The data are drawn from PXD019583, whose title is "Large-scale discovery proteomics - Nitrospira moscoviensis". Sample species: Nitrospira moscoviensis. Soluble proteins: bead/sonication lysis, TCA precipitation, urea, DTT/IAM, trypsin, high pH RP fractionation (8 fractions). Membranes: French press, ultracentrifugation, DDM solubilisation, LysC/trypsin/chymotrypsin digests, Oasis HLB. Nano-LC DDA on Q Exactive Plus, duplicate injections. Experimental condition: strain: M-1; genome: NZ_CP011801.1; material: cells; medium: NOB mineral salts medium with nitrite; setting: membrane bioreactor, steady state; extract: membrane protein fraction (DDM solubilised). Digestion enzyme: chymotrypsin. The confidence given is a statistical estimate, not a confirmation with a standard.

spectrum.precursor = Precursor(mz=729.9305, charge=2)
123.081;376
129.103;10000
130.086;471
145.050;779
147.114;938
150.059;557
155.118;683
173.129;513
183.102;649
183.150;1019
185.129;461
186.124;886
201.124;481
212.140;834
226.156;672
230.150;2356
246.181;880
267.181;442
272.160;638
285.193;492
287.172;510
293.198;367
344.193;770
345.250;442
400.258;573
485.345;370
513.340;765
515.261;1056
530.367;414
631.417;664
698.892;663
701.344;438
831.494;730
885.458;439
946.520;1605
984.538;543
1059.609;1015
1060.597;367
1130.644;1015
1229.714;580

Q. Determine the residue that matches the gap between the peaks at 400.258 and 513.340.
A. gap=113.082; residue=leucine or isoleucine (L/I); residue mass=113.084

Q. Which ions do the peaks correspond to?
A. {"129.103": "y1-H2O", "130.086": "y1-NH3", "147.114": "y1", "212.140": "b2-H2O", "230.150": "b2", "246.181": "y2", "272.160": "int. TVA", "285.193": "int. GKV", "287.172": "int. TGK", "345.250": "y3", "400.258": "b4", "485.345": "a5", "513.340": "b5", "530.367": "y5", "631.417": "y6", "831.494": "y8", "946.520": "y9", "1059.609": "y10", "1130.644": "y11", "1229.714": "y12"}

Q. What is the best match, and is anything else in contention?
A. KTVAIDAETGKVVK
Reliability: firm, 99%

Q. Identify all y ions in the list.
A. y1, y2, y3, y5, y6, y8, y9, y10, y11 and y12.

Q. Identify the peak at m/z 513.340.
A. That's b5 at m/z 513.340, in other words the first 5 residues (KTVAI), charge 1+.